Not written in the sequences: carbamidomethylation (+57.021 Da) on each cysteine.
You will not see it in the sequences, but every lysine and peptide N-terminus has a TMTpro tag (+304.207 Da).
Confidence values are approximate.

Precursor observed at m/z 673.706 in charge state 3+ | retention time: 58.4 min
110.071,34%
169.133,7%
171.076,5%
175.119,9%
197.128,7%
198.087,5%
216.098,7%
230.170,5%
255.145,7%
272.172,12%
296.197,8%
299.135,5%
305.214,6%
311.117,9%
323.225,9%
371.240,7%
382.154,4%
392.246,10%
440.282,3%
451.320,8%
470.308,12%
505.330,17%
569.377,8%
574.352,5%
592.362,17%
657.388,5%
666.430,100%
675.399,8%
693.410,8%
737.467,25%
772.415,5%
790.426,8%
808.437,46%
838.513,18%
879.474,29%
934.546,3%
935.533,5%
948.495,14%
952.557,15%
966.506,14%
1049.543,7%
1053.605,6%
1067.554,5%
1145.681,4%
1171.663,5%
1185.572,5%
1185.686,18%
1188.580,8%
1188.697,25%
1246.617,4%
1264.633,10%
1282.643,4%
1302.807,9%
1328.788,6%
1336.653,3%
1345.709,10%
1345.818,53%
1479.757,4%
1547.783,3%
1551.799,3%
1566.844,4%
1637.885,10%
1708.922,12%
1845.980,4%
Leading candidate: SLSTDASTNTAPVVVPR
Certainty: high
Formula: C80[13C]7H148N22[15N]2O30
Calculated mass: 2018.0969 Da
Share of listed intensity explained: 63%
Backbone bonds with an ion: 16 of 16
Protein: La ribonucleoprotein 4B (Larp4b, A0A8I6AUI4)
Location: 1540-1556
Protein's organism: Rattus norvegicus
Order not fixed by the main ion series: none
Fragment matches:
175.119 y1
272.172 y2
371.240 y3
470.308 y4
569.377 y5
666.430 y6
737.467 y7
838.513 y8
952.557 y9
1053.605 y10
392.246 b1
505.330 b2
592.362 b3
693.410 b4
808.437 b5
879.474 b6
966.506 b7
1067.554 b8
1282.643 b10
255.145 y2-NH3
934.546 y9-H2O
935.533 y9-NH3
574.352 b3-H2O
675.399 b4-H2O
790.426 b5-H2O
948.495 b7-H2O
1049.543 b8-H2O
1264.633 b10-H2O
1336.653 b11-NH3
169.133 internal-PV-CO
197.128 internal-PV
198.087 internal-TN-H2O
216.098 internal-TN
296.197 internal-PVV
305.214 tag ion

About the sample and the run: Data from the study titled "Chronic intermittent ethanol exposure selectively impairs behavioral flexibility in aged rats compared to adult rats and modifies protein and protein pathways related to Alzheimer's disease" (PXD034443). Organism(s): Rattus norvegicus. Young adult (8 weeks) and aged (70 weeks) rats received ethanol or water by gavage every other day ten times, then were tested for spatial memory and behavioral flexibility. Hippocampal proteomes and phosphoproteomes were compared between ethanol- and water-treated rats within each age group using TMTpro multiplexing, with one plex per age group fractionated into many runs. Digestion enzyme: trypsin. The mass spectrometer used for acquisition was Q Exactive HF.